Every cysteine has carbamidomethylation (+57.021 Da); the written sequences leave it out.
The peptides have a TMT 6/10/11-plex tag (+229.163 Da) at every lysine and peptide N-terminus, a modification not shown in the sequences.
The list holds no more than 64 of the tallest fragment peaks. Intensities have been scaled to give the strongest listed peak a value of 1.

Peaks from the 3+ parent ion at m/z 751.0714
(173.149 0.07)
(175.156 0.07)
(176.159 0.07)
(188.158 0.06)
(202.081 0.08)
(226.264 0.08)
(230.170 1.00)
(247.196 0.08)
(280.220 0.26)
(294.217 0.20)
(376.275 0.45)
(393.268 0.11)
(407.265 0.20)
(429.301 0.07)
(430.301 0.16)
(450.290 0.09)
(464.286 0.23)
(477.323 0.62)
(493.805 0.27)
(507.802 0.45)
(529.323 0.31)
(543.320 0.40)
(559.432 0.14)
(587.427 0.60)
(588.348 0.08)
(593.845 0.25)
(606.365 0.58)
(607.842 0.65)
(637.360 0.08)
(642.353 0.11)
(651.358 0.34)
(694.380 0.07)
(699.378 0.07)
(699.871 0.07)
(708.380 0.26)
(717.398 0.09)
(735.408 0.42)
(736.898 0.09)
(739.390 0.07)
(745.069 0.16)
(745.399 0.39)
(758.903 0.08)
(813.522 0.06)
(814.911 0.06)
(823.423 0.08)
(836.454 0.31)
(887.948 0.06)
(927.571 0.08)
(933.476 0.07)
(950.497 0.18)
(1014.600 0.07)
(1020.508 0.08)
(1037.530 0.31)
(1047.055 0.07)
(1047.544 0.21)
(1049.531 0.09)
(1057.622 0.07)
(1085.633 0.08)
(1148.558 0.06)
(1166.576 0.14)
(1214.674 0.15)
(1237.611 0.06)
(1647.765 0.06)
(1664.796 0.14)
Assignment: KPENSAESNTEETK
Est. probability: 99%
Chemical formula: C86[13C]12H162N21[15N]3O35
Mass error: -1.1 ppm
Matched intensity: 77%
Cleavages seen: 12 of 13
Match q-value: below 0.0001
Source protein: Protein SAAL1 (SAAL1, Q96ER3)
Taxon: Homo sapiens
Order not shown by the fragments: P2-E3
Annotated peaks: y_1 (376.275); y_2 (477.323); y_3 (606.365); y_4 (735.408); y_5 (836.454); y_6 (950.497); y_7 (1037.530); y_8 (1166.576); y_9 (1237.611); b_1 (587.427); b_1++ (294.217); b_3 (813.522); b_3++ (407.265); b_4 (927.571); b_4++ (464.286); b_5 (1014.600); b_5++ (507.802); b_6 (1085.633); b_6++ (543.320); b_7 (1214.674); b_7++ (607.842); b_8++ (651.358); b_9++ (708.380); b_10++ (758.903); b_11++ (823.423); b_12++ (887.948); y_4-H2O (717.398); y_6-NH3 (933.476); y_7-NH3 (1020.508); y_8-H2O (1148.558); y_13-NH3 (1647.765); b_8-H2O++ (642.353); b_9-H2O++ (699.378); b_9-NH3++ (699.871); b_11-NH3++ (814.911); a_1 (559.432); p-H2O+++ (745.069); p-NH3+++ (745.399); internal NS (202.081); cleaved tag (230.170)

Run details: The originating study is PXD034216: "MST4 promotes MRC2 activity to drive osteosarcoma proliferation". Source species: Homo sapiens. The peptides result from digestion with trypsin. Mass spectrometer Orbitrap Fusion, fragmentation HCD.